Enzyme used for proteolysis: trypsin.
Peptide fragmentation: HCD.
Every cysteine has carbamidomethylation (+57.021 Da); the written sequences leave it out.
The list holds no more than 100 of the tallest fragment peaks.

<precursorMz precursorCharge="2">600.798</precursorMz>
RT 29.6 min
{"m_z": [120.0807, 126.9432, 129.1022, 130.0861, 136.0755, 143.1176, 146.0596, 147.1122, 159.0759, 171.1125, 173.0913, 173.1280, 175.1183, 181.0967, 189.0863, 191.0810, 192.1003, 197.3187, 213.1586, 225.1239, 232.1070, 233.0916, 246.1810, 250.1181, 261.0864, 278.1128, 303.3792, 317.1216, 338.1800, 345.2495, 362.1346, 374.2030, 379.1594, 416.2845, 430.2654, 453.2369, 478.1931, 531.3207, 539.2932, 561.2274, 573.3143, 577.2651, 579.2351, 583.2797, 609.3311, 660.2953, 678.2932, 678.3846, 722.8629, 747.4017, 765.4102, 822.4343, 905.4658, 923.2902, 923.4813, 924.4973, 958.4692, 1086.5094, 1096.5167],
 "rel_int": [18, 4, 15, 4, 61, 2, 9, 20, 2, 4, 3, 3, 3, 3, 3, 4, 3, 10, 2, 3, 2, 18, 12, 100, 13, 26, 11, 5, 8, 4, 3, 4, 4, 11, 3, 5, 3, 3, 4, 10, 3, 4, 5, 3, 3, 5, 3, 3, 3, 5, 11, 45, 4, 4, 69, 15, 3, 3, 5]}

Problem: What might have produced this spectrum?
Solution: NYTGSFDAVVK
Assignment confidence: 99%
Lower-ranked matches: nothing close

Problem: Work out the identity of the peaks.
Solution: Imm-F = 120.0807 | y1-H2O = 129.1022 | y1-NH3 = 130.0861 | Imm-Y = 136.0755 | int AV-CO = 143.1176 | y1 = 147.1122 | int TG = 159.0759 | int AV = 171.1125 | y2 = 246.1810 | a2 = 250.1181 | b2-NH3 = 261.0864 | b2 = 278.1128 | y3 = 345.2495 | b3-NH3 = 362.1346 | y7-H2O^2+ = 374.2030 | b3 = 379.1594 | y4 = 416.2845 | y9-H2O^2+ = 453.2369 | y5 = 531.3207 | y6 = 678.3846 | y7-H2O = 747.4017 | y7 = 765.4102 | y8 = 822.4343 | y9-H2O = 905.4658 | y9 = 923.4813

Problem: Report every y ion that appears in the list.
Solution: y1, y2, y3, y4, y5, y6, y7, y8 and y9.

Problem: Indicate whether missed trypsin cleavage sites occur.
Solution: No, none.